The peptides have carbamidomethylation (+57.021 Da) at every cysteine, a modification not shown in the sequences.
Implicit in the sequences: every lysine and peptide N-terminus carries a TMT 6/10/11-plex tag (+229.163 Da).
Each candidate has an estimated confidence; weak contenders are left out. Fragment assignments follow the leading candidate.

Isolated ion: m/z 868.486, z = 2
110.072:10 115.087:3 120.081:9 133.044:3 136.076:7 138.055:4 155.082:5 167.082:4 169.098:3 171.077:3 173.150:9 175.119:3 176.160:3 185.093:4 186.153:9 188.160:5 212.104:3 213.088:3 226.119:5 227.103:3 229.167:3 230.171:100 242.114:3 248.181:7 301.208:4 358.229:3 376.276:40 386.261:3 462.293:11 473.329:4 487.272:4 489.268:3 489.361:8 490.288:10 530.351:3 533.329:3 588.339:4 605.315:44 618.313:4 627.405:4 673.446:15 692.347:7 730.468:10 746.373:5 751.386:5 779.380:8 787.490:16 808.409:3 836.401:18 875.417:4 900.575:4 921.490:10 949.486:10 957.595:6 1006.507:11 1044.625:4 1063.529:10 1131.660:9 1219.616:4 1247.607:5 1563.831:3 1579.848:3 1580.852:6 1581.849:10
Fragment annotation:
136.076: imm(Y)
155.082: internal GP
167.082: internal PS-18
185.093: internal PS
212.104: internal GGP
230.171: intact tag
242.114: internal GPS
376.276: y1
462.293: a2
489.361: y2
490.288: b2
605.315: b3
673.446: y4
692.347: b4
730.468: y5
751.386: a5
779.380: b5
787.490: y6
808.409: a6
836.401: b6
900.575: y7
921.490: a7
949.486: b7
957.595: y8
1006.507: b8
1044.625: y9
1063.529: b9
1131.660: y10
1219.616: a11
1247.607: b11
Best match: PYN[Deamidated]SSGLGGPSIK (prob. 99%)
Molecular formula: C72[13C]8H128N16[15N]2O24
Backbone bonds with an ion: 10 of 12
Organism: Mus musculus
Observed mass: 1734.957 Da
Residues the ladder does not order: P1-Y2, P10-S11

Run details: Organism: Mus musculus. Islet proteins digested, TMT labeled, sequential TiO2 enrichment of phosphopeptides and formerly sialylated N-linked glycopeptides; LC-MS/MS on Orbitrap Fusion Lumos and Q Exactive HF. Recorded for this sample: strain: C57BL/6J; material: pancreatic islets.